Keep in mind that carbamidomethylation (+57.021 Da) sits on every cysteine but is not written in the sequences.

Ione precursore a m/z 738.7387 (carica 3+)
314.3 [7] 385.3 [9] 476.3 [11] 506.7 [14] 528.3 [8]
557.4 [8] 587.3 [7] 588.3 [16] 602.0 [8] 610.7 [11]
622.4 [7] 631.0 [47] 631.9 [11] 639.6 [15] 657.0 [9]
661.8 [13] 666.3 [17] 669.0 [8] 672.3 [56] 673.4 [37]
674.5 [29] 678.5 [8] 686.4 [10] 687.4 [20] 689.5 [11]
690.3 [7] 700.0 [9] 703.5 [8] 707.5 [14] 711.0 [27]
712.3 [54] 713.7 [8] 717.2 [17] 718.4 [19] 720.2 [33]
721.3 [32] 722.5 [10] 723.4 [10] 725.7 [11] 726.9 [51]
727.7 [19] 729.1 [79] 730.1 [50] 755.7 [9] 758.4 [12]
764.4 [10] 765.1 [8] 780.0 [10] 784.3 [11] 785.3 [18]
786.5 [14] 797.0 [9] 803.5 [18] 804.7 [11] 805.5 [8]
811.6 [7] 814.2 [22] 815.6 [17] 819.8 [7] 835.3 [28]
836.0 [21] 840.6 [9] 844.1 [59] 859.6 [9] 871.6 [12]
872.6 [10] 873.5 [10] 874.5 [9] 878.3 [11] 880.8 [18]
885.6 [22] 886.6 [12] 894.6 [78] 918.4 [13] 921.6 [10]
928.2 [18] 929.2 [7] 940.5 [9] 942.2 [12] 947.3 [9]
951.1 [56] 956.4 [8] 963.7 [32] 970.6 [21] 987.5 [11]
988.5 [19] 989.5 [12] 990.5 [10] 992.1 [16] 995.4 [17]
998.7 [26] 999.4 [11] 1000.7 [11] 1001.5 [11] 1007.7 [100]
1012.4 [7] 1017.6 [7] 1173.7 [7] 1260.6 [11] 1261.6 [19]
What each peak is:
- y5, 588.3
- y6, 687.4
- y7, 758.4
- y8, 859.6
- y9, 988.5
- y11, 1173.7
- y11++, 587.3
- y15++, 780.0
- y16++, 815.6
- y17++, 844.1
- y18++, 894.6
- y19++, 951.1
- y20++, 1007.7
- b3, 314.3
- b5, 528.3
- b14++, 678.5
- b15++, 729.1
- b16++, 764.4
- b17++, 814.2
- b19++, 928.2
- b20++, 963.7
- y13++ or y20+++, 672.3
- b9 or b18++, 871.6
- y9 isotope, 989.5
Sequences that fit:
1. TVIITGANTGIGKETAVDLANR (99%)
Precursor mass error: -3.3 ppm | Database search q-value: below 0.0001 | Precursor neutral mass: 2213.194 Da

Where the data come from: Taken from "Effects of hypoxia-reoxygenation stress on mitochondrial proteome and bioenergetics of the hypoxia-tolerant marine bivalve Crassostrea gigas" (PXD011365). Source species: Magallana gigas. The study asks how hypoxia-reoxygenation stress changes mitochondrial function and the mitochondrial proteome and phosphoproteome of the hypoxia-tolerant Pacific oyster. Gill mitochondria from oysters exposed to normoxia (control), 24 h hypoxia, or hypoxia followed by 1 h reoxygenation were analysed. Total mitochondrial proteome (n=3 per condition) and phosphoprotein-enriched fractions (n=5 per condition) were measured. Sample conditions: material: gill mitochondria; extract: phosphoprotein-enriched mitochondrial proteins. Digestion enzyme: trypsin. Fragmentation was carried out by CID. Fragments were measured at unit resolution, so match them within 0.5 m/z.